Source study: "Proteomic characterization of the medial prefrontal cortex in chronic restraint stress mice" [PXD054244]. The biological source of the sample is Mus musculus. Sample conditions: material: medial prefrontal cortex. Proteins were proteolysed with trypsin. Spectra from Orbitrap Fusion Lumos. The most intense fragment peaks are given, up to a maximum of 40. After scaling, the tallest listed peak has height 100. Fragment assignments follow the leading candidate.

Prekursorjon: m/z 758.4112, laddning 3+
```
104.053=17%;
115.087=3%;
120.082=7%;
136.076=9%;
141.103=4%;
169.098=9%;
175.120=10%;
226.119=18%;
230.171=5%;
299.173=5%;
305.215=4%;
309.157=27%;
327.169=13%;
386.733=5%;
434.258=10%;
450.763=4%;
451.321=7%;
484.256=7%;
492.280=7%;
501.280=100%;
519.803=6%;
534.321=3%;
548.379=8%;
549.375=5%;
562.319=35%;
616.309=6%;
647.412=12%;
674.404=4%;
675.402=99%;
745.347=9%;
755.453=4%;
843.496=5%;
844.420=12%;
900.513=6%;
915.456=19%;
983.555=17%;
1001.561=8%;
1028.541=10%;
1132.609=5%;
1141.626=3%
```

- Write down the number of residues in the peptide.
  The peptide is 18 residues long.

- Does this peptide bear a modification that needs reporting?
  Yes, the peptide has a TMTpro tag on the N-terminus.

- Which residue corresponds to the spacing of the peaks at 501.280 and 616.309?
  The difference is 115.029, which corresponds to aspartate (D), residue mass 115.027.

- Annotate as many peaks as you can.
  y1 = 175.120; y4 = 501.280; y5 = 616.309; y6 = 745.347; y7 = 844.420; y8 = 915.456; y9 = 1028.541; y10 = 1141.626; b1 = 434.258; b2 = 562.319; b3 = 675.402; b5 = 843.496; b6 = 900.513; b7 = 1001.561; b8 = 1132.609; y4-NH3 = 484.256; b7-H2O = 983.555; a2 = 534.321; a3 = 647.412; internal PA-CO = 141.103; internal PA = 169.098; internal PQ = 226.119; internal PQT-H2O = 309.157; internal PQT = 327.169; M immonium = 104.053; intact tag = 305.215

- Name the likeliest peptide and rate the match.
  (+304.21)-EQIPAGTMLLAVEDPQTR
Match confidence: 0.99

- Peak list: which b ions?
  b1, b2, b3, b5, b6, b7 and b8.

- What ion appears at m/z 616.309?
  The peak at m/z 616.309 comes from y5, that is, the last 5 residues (DPQTR), charge 1+.

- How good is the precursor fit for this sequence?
  m/z (calc) = 758.4092; error = +2.6 ppm.